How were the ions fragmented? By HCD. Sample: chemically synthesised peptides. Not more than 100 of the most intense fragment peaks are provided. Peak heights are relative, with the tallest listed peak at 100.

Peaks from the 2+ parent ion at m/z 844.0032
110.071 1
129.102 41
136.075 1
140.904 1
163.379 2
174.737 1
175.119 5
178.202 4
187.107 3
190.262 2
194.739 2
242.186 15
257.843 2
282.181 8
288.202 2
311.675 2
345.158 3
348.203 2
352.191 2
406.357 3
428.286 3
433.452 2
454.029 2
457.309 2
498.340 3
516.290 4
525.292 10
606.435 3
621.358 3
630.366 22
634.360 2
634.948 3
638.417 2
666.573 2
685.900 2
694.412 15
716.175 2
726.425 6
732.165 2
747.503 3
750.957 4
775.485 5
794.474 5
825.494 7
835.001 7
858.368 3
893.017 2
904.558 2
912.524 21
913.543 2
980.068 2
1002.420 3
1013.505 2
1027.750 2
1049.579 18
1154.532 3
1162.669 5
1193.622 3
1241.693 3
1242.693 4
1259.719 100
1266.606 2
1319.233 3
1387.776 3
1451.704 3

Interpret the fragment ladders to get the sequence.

For the precursor at m/z 844.0032 in charge state 2+, the neutral mass is 1685.992 Da.

y ions: C-terminus first, starting mass water plus a proton (19.018):
y1 175.119: +156.101 = R
y2 288.202: +113.083 = L/I
y4 498.340: +210.138 = possibly L/I + P
y6 726.425: +228.085 = possibly M + P, or N + N
y7 825.494: +99.069 = V
y8 912.524: +87.030 = S
y9 1049.579: +137.055 = H
y10 1162.669: +113.090 = L/I
y11 1259.719: +97.050 = P
Subtract the last y ion from the whole peptide (MH+): 427.28 = a gap, not read here

The b ladder begins at 1.007 (a proton) and is read from the N-terminus:
b2 187.107: +186.100 = possibly S + V
b4 428.286: +241.179 = possibly K + L/I
b6 638.417: +210.131 = possibly L/I + P
b7 775.485: +137.068 = H

These steps get as far as <gap 186.100><gap 241.179>PLHSV<gap 228.085><gap 210.138>LR, leaving the gaps open. Mass does not tell L from I, so L stands for either.

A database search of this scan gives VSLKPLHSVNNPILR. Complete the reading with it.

VS accounts for the 186.100 gap (calc. 186.100).
LK accounts for the 241.179 gap (calc. 241.179).
NN accounts for the 228.085 gap (calc. 228.086).
PI accounts for the 210.138 gap (calc. 210.137).
Peptide mass: 1685.994 Da (calculated).

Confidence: 99%
Fragment matches: 110.07: immonium H, 175.12: y1, 187.11: b2, 242.19: internal LK, 282.18: b3-H2O, 288.20: y2, 348.20: internal PLH, 428.29: b4, 498.34: y4, 516.29: y9-H2O^2+, 525.29: y9^2+, 621.36: y11-H2O^2+, 630.37: y11^2+, 638.42: b6, 685.90: y12-NH3^2+, 694.41: y12^2+, 726.43: y6, 750.96: y13^2+, 775.49: b7, 794.47: y14^2+, 825.49: y7, 835.00: precursor-H2O^2+, 912.52: y8, 1049.58: y9, 1162.67: y10, 1242.69: y11-NH3, 1259.72: y11